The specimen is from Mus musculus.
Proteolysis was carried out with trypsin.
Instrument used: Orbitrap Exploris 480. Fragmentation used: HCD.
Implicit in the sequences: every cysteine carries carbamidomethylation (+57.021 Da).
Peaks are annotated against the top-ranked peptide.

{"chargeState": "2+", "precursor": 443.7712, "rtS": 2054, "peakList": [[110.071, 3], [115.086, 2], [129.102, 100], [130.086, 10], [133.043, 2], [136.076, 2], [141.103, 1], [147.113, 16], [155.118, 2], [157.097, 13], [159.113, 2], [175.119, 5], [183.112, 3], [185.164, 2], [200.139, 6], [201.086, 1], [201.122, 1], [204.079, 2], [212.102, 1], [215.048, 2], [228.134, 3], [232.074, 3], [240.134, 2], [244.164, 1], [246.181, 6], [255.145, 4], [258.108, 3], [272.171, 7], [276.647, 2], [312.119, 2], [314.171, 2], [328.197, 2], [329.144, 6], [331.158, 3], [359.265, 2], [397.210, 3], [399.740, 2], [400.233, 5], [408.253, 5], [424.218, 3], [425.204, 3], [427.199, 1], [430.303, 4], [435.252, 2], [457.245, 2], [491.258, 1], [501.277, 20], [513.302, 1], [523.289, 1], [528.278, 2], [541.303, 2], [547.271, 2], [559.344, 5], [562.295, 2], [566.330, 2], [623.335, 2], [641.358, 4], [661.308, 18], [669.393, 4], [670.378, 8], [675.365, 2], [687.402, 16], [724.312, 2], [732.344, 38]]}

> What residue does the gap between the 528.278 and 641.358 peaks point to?
Spacing 113.080 -> leucine or isoleucine (L/I), residue mass 113.084.

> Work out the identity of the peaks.
y1-H2O at 129.10 | y1-NH3 at 130.09 | y1 at 147.11 | b2-NH3 at 183.11 | b2 at 200.14 | y2 at 246.18 | int. EAL at 314.17 | b3 at 328.20 | int. QEA at 329.14 | y3 at 359.27 | y7-NH3^2+ at 399.74 | y7^2+ at 408.25 | y4 at 430.30 | b5 at 528.28 | y5 at 559.34 | b6 at 641.36 | y6-H2O at 669.39 | y6-NH3 at 670.38 | y6 at 687.40

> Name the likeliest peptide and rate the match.
* AKQEALVK, confident
Another precursor seems to contribute: GVACTQPR (2+, m/z 444.72): b2 at 157.10 | y1 at 175.12 | b3 at 228.13 | y2 at 272.17 | y3 at 400.23 | y4 at 501.28 | y5 at 661.31 | y6 at 732.34